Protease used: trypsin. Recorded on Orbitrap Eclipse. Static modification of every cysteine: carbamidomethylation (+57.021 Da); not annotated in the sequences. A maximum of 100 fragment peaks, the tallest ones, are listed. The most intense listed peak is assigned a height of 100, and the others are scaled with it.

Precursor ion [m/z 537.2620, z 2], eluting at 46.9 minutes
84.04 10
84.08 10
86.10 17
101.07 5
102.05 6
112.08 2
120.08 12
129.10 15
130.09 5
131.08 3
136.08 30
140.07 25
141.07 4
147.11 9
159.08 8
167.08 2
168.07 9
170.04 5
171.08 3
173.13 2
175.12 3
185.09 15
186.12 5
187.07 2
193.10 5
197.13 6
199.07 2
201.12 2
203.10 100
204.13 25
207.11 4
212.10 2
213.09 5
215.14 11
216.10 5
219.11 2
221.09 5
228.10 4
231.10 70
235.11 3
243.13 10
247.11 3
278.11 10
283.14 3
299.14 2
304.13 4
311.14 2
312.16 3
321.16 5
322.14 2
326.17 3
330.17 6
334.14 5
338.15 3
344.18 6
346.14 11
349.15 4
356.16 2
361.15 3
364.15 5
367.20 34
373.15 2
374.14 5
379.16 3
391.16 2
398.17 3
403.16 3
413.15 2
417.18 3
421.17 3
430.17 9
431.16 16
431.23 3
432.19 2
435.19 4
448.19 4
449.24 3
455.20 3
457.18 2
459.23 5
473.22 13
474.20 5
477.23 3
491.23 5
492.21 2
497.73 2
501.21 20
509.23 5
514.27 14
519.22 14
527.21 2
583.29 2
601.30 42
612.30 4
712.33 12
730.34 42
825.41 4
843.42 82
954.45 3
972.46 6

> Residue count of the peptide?
The peptide has 9 residues.

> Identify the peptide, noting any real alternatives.
TELESFYGK
Estimated confidence: 99%

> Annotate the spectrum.
imm(E-H2O)	84.04
imm(K-NH3)	84.08
imm(L/I)	86.10
imm(E)	102.05
imm(F)	120.08
y1-H2O	129.10
y1-NH3	130.09
imm(Y)	136.08
y1	147.11
y2-H2O	186.12
int(YG-CO)	193.10
a2	203.10
y2	204.13
int(SF-CO)	207.11
b2-H2O	213.09
int(EL-CO)	215.14
int(YG)	221.09
b2	231.10
int(SF)	235.11
int(EL)	243.13
int(FY-CO)	283.14
int(FY)	311.14
int(LES-H2O)	312.16
b3-H2O	326.17
int(LES)	330.17
b3	344.18
int(ESF-H2O)	346.14
int(ESF)	364.15
y3	367.20
int(SFY)	398.17
int(LESF)	477.23
y4	514.27
int(ESFY)	527.21
y5-H2O	583.29
y5	601.30
y6-H2O	712.33
y6	730.34
y7-H2O	825.41
y7	843.42
y8-H2O	954.45
y8	972.46

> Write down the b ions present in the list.
b2 and b3.